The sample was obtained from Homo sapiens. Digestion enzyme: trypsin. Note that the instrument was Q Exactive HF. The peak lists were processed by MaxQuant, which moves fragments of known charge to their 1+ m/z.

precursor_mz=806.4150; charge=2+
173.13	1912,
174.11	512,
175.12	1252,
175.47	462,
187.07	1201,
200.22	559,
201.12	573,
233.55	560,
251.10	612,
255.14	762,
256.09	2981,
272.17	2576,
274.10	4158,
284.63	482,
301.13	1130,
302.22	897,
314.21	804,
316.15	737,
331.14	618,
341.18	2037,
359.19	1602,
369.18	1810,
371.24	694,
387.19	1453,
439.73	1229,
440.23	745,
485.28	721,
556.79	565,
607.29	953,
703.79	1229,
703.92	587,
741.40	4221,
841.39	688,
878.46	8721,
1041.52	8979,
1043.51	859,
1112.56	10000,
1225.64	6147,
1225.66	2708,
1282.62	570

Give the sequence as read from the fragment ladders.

The precursor m/z of 806.4150 at charge 2+ translates to a neutral mass of 1610.815 Da.

y ladder, starting at 19.018 for water plus a proton, read from the C-terminus:
y1 175.12: +156.10 = R
y2 272.17: +97.05 = P
y3 371.24: +99.07 = V
y4 485.28: +114.04 = N
y6 741.40: +256.12 = tentatively Q + Q
y7 878.46: +137.06 = H
y8 1041.52: +163.06 = Y
y9 1112.56: +71.04 = A
y10 1225.64: +113.08 = L/I
Step from the final y ion to the whole peptide (MH+): 386.18 = a gap that this step does not resolve

b ions in order from the N-terminus, measured from a proton (1.007):
b ion 187.07: +186.06 = maybe W, or A + D, or E + G; order not shown
b ion 274.10: +87.03 = S
b ion 387.19: +113.09 = L/I

From these steps alone: <gap 186.06>SLLAYH<gap 256.12>NVPR. I and L are not distinguished.

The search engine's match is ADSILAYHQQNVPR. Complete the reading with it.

- AD: calculated 186.064, observed 186.06
- QQ: calculated 256.117, observed 256.12
The peptide's calculated mass is 1610.817 Da.

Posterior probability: 0.99
What each peak is: 175.12 is y1+; 272.17 is y2+; 371.24 is y3+; 485.28 is y4+; 741.40 is y6+; 878.46 is y7+; 439.73 is y7++; 1041.52 is y8+; 1112.56 is y9+; 556.79 is y9++; 1225.64 is y10+; 187.07 is b2+; 274.10 is b3+; 387.19 is b4+; 255.14 is y2-NH3+; 256.09 is b3-H2O+; 369.18 is b4-H2O+; 359.19 is a4+; 173.13 is int SI-CO; 201.12 is int SI; 301.13 is int YH; 314.21 is int SIL; 316.15 is int DSI